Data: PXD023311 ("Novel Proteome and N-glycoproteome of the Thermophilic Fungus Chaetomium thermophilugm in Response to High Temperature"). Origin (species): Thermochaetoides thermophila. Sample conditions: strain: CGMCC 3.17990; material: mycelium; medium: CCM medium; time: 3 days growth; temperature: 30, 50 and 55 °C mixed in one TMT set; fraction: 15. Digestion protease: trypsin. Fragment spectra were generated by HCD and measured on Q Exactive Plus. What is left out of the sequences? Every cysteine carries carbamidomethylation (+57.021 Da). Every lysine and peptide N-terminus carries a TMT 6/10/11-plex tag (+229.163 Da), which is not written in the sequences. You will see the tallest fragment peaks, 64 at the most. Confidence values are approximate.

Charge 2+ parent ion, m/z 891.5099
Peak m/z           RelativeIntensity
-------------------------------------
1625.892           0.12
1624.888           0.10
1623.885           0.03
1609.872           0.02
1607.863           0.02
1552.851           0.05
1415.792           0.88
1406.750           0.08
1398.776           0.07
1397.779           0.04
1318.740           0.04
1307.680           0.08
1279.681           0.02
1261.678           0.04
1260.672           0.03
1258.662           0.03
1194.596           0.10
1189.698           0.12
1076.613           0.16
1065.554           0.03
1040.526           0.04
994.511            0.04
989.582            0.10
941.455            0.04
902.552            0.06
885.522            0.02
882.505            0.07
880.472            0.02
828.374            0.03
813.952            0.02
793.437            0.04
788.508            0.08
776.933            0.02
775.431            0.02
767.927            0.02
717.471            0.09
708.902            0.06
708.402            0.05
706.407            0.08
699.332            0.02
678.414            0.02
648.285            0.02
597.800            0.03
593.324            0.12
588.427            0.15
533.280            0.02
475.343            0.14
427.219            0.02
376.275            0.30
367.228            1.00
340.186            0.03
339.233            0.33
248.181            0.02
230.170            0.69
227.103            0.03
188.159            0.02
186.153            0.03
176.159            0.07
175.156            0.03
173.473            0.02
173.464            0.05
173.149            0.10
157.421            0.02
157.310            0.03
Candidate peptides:
1. HPELSSNAELVK, probability 99%
Formula: C73[13C]8H134N18[15N]2O24; Theoretical neutral mass: 1781.0089 Da; Matched intensity: 84%; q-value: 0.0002; From protein: Malate dehydrogenase (CTHT_0032190, G0S4Z3); Position in protein: 210-221
Matched peaks: 367.228 [b1] | 1415.792 [y11] | 230.170 [cleaved tag] | 339.233 [a1] | 376.275 [y1] | 1076.613 [y8] | 588.427 [y3] | 475.343 [y2] | 1189.698 [y9] | 593.324 [b3] | 989.582 [y7] | 1194.596 [b9] | 717.471 [y4] | 788.508 [y5] | 1307.680 [b10] | 1406.750 [b11] | 706.407 [b4] | 1398.776 [y11-NH3] | 882.505 [prec-H2O(2+)] | 708.902 [y11(2+)+i] | 902.552 [y6] | 708.402 [y11(2+)] | 1397.779 [y11-H2O] | 1318.740 [y10] | 994.511 [b7] | 793.437 [b5] | 227.103 [int. PE] | 340.186 [int. PEL] | 597.800 [b9(2+)] | 1065.554 [b8] | 775.431 [b5-H2O] | 533.280 [b8(2+)] | 678.414 [a4] | 880.472 [b6] | 885.522 [y6-NH3] | 1279.681 [a10] | 427.219 [int. PELS]